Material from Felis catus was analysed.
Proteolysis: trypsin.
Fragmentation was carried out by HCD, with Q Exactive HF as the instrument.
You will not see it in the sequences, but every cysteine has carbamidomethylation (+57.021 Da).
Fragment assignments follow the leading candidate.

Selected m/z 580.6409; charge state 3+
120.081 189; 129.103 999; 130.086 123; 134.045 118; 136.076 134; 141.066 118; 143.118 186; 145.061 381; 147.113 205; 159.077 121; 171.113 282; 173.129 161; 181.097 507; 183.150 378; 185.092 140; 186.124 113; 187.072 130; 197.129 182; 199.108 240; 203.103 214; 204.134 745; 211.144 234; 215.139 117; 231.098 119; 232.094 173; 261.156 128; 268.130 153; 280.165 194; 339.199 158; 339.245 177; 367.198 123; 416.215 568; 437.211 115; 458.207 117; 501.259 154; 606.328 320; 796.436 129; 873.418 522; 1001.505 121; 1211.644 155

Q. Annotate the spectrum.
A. 147.113 y(1) +K; 204.134 y(2) +G; 416.215 y(4) +PN[Deamidated]; 873.418 y(8); 437.211 y(8)^2; 1001.505 y(9) +K; 501.259 y(9)^2; 1211.644 y(11) +PI; 606.328 y(11)^2; 145.061 b(2) +SG; 232.094 b(3) +S; 129.103 y(1)-H2O; 130.086 y(1)-NH3; 186.124 y(2)-H2O; 458.207 PSCI internal

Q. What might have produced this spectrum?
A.
1. SGSPTVPIKPSCIPN[Deamidated]GK [0.99]

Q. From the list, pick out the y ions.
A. y1, y2, y4, y8, y9 and y11.

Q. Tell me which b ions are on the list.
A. b2 and b3.

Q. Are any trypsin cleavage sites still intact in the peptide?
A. No missed cleavages.